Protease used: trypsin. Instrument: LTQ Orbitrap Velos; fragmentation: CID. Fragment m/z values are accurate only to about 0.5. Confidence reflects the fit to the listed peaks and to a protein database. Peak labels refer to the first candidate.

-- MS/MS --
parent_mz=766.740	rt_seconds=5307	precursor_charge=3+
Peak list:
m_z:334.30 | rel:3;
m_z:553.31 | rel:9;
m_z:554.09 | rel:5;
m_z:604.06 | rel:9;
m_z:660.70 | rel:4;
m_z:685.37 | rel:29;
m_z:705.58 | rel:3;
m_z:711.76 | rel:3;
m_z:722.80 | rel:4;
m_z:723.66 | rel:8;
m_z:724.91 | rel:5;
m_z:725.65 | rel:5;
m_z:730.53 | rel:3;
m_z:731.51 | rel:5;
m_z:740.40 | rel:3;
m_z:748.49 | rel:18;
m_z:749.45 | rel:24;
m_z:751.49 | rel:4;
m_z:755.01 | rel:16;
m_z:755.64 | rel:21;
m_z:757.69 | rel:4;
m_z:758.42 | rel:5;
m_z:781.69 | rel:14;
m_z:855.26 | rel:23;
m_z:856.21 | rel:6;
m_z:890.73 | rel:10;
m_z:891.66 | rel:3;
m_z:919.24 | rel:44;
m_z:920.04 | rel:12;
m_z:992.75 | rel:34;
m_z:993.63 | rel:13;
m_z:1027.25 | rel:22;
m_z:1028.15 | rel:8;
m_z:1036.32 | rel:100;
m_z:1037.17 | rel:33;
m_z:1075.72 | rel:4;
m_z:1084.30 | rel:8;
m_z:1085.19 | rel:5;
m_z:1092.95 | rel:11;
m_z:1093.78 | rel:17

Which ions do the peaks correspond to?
{"553.31": "y10^2", "604.06": "y11^2", "660.70": "y12^2", "724.91": "y13^2", "781.69": "y14^2", "855.26": "y15^2", "890.73": "y16^2", "919.24": "y17^2", "992.75": "y18^2", "1027.25": "y19-H2O^2", "1036.32": "y19^2", "1092.95": "y20^2"}

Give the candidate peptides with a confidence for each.
INSFGAFIELTPAKEGFLSTR (confidence 99%)